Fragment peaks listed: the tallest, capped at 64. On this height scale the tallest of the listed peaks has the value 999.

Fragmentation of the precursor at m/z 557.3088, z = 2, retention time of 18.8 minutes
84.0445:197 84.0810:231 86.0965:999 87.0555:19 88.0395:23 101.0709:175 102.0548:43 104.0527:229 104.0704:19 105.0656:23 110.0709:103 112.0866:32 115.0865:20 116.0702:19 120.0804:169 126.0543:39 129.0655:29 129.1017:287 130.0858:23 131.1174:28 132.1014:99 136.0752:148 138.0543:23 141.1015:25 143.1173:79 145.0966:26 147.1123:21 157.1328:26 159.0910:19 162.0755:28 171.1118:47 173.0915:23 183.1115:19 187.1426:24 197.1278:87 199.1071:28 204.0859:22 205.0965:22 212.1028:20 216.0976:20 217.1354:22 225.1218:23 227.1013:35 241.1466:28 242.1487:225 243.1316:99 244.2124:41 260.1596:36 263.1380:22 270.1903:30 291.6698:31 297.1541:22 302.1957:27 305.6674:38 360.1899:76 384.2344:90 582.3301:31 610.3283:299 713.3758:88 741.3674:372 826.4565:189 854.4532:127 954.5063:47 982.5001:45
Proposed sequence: RLNPEMLQI
P(correct): 99%
Modifications: none | Elemental formula: C48H84N14O14S | Mass error: +1.6 ppm | Matched intensity: 64% | Bond coverage: 7 of 8 | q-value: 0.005 | Protein: Transformation/transcription domain-associated protein (TRRAP, Q9Y4A5) | Position in protein: 3690-3698 | Species: Homo sapiens
Explained peaks: y1 = 132.1014, y2 = 260.1596, b2 = 270.1903, b3 = 384.2344, b4++ = 241.1466, b5 = 610.3283, b5++ = 305.6674, b6 = 741.3674, b7 = 854.4532, y2-H2O = 242.1487, y2-NH3 = 243.1316, b5-NH3++ = 297.1541, a5 = 582.3301, a6 = 713.3758, a7 = 826.4565, PE-CO internal = 199.1071, NP internal = 212.1028, PE internal = 227.1013, imm E-H2O = 84.0445, imm L/I = 86.0965, imm N = 87.0555, imm Q = 101.0709, imm E = 102.0548, imm M = 104.0527, imm R-NH3 = 112.0866

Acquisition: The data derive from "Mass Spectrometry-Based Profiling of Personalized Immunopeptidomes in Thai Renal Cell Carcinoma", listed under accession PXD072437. Sample: Homo sapiens. Recorded for this sample: material: kidney tumour tissue; clinical group: renal cell carcinoma; extract: HLA class I immunopeptides (W6/32 immunoprecipitation); fraction: 7. The peptides were measured without protease digestion. The measurements were made on Q Exactive HF.